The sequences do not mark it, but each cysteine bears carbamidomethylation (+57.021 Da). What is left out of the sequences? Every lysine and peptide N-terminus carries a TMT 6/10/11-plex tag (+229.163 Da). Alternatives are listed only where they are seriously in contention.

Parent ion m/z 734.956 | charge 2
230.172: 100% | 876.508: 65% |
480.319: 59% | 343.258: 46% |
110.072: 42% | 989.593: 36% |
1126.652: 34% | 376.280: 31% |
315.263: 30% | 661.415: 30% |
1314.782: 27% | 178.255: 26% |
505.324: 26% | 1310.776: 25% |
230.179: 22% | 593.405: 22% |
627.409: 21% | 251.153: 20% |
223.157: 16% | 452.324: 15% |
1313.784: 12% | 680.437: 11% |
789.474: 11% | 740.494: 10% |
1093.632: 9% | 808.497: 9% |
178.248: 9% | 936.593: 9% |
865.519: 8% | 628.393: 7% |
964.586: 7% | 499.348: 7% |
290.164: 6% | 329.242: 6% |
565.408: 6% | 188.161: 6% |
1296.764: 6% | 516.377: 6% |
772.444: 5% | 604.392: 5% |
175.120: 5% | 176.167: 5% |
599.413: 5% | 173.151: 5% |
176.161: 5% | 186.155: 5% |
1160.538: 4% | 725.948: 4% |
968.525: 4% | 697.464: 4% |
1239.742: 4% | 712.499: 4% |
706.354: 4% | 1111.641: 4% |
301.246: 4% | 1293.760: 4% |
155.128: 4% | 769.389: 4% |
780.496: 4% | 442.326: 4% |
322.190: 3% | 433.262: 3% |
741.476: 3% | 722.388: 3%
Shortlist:
1) IHLSQGVEK, probability 0.99
Chemical formula: C60[13C]8H115N15[15N]2O18
Monoisotopic mass: 1467.8815 Da
Source protein: Phospho-2-dehydro-3-deoxyheptonate aldolase (Dhaf_3394, B8FPI0)
Residues: 28-36
Protein's organism: Desulfitobacterium hafniense
Precursor neutral mass: 1467.897 Da
Peak assignments:
mz,ion
110.072,Imm-H
223.157,HL-CO internal
230.172,tag ion
251.153,HL internal
315.263,a1
343.258,b1
376.280,y1
433.262,b6(2+)
452.324,a2
480.319,b2
505.324,y2
565.408,a3
593.405,b3
604.392,y3
661.415,y4
680.437,b4
725.948,p-H2O(2+)
772.444,y5-NH3
780.496,a5
789.474,y5
808.497,b5
865.519,b6
876.508,y6
936.593,a7
964.586,b7
989.593,y7
1093.632,b8
1126.652,y8

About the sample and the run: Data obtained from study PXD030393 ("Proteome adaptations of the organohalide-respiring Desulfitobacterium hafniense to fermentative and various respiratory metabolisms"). Organism: Desulfitobacterium hafniense DCB-2. Protease for the digest: trypsin. Setup: Orbitrap Fusion Lumos, HCD.